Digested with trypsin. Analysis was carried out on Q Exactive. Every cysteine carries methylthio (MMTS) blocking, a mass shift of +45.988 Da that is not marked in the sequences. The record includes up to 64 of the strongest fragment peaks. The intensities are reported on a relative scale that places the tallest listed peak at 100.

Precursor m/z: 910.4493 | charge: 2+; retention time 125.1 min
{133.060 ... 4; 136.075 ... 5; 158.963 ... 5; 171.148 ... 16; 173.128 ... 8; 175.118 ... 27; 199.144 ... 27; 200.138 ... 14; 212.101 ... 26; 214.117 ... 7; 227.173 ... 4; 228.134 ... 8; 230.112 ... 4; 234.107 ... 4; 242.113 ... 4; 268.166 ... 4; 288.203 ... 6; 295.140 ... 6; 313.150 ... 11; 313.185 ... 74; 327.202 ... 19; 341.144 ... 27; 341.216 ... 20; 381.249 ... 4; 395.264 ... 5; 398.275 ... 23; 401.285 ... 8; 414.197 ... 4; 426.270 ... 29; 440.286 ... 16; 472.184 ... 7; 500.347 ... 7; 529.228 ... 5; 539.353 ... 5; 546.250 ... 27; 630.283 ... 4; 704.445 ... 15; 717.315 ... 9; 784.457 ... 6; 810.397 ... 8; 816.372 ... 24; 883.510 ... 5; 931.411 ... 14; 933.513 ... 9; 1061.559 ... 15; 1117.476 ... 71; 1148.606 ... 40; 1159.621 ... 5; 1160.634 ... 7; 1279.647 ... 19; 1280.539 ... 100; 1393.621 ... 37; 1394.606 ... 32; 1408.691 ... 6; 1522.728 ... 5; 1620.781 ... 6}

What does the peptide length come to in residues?
It has 16 residues.

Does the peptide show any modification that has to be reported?
No, none.

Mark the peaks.
y1: 175.118
y2: 288.203
y3: 401.285
y6: 704.445
y8: 933.513
y9: 1061.559
y10: 1148.606
y11: 1279.647
y12: 1408.691
y13: 1522.728
y14(2+): 810.397
a2: 173.128

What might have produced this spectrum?
SLPNEMSQNDGFVIIR
Confidence: 90%
Likely interfering peptide: VVNLLYGEDVSYYER [z=2] - b2 199.144, b3 313.185, b4 426.270, b5 539.353, y4 630.283, y5 717.315, y7 931.411, y9 1117.476, y10 1280.539, y11 1393.621